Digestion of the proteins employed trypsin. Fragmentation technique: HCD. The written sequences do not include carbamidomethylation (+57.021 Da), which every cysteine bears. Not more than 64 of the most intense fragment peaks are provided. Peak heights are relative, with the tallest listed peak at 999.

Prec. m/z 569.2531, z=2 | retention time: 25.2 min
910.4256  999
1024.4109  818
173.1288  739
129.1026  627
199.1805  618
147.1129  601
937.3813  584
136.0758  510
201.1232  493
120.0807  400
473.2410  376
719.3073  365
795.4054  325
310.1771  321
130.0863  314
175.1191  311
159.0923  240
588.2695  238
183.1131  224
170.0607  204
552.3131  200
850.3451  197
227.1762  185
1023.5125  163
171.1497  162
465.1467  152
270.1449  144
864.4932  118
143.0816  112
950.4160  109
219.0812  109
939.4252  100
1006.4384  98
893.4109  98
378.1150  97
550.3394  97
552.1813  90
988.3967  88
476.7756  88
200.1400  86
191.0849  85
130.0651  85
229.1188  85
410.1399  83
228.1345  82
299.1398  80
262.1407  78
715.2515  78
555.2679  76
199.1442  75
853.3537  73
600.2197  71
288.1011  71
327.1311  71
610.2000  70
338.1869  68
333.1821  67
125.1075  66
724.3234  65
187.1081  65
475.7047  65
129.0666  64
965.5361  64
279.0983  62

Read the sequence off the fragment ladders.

The precursor at m/z 569.2531 with charge 2+ has a neutral mass of 1136.492 Da.

For the y series, read from the C-terminus and start from water plus a proton (19.018):
y1 147.1129: +128.0951 = K
y2 310.1771: +163.0642 = Y
y3 473.2410: +163.0639 = Y
y4 588.2695: +115.0285 = D
y5 719.3073: +131.0378 = M
y6 850.3451: +131.0378 = M
y7 937.3813: +87.0362 = S
y8 1024.4109: +87.0296 = S
Last y ion to whole peptide (MH+): 113.09 = L/I

The match is the peptide ISSMMDYYK. Its calculated mass is 1136.488 Da. Caveat: nothing in these steps tells L from I.

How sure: 0.99
Fragment matches:
ion	m/z
y1-18	129.1026
y1-17	130.0863
immonium Y	136.0758
y1	147.1129
a2	173.1288
b2-18	183.1131
internal SM-28	191.0849
b2	201.1232
internal SM	219.0812
b3-18	270.1449
internal DY	279.0983
y2	310.1771
internal MMD	378.1150
internal MDY	410.1399
internal SMMD	465.1467
y3	473.2410
y4	588.2695
y5	719.3073
y6	850.3451
y7	937.3813
y8	1024.4109